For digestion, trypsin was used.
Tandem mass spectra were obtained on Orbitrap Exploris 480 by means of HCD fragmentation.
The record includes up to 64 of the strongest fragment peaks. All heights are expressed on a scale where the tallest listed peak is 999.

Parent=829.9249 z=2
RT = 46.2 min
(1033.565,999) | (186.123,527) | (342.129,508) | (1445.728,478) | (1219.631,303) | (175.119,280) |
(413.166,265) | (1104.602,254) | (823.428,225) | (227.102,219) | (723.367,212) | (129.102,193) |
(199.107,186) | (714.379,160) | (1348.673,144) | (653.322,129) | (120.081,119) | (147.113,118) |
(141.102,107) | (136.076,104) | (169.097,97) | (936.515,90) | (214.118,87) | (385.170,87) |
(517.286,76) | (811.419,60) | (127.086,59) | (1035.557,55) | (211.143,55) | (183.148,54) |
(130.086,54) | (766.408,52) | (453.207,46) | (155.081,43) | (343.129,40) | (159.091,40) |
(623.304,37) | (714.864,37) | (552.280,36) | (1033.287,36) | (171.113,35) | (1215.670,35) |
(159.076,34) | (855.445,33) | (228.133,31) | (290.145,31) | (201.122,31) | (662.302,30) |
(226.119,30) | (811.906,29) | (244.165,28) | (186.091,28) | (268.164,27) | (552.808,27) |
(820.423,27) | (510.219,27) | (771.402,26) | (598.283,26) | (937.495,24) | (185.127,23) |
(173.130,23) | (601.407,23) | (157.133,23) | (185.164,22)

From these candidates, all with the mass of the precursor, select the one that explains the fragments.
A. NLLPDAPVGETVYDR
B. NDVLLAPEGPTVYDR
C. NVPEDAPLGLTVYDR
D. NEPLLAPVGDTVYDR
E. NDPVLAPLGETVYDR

C - NVPEDAPLGLTVYDR. Matched b and y fragment ions: 6 for A, 5 for B, 17 for C, 5 for D and 5 for E.

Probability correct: 0.99
Matched peaks: imm Y = 136.076; internal-AP-CO = 141.102; internal-AP = 169.097; internal-LG = 171.113; internal-TV-CO = 173.130; y1 = 175.119; internal-PL-CO = 183.148; a2 = 186.123; internal-PE-CO = 199.107; internal-TV = 201.122; internal-PL = 211.143; b2 = 214.118; internal-PE = 227.102; internal-PLG = 268.164; y2 = 290.145; internal-PED = 342.129; internal-PEDA = 413.166; y3 = 453.207; internal-PEDAP = 510.219; y9++ = 517.286; y4 = 552.280; y10++ = 552.808; internal-PEDAPL = 623.304; y5 = 653.322; y13++ = 723.367; y6 = 766.408; y7 = 823.428; y8 = 936.515; y9 = 1033.565; y10 = 1104.602; y11 = 1219.631; y12 = 1348.673; y13 = 1445.728